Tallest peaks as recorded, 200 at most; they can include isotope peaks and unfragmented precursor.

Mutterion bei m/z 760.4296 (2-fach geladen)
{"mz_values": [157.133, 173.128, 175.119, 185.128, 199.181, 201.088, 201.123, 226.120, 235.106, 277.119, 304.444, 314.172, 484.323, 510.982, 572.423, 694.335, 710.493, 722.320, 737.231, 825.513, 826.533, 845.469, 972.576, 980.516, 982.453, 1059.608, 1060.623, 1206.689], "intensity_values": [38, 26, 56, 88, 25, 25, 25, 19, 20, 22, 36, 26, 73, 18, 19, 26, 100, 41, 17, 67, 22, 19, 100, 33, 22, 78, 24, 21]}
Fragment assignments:
175.119,y1 +R
484.323,y4 +PVI
710.493,y6 +LL
825.513,y7 +D
972.576,y8 +F
1059.608,y9 +S
1206.689,y10 +F
185.128,b2 +IA
314.172,b3 +E
157.133,a2
201.088,internal-AE
235.106,internal-FS
277.119,internal-EF
Possible peptides: {"IAEFSFDLLPVIR": "99%"}
Modified residues: none
Monoisotopic mass: 1518.8446 Da
Matched intensity: 66%
Bond coverage: 8 of 12
Source protein: Little elongation complex subunit 1 (ICE1, Q9Y2F5)

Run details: The analysed material came from Homo sapiens. The protein sample was treated with trypsin for digestion. The instrument in this experiment was Q Exactive HF. Peaks come from MaxQuant's processed lists, in which most multiply charged fragments are given as 1+.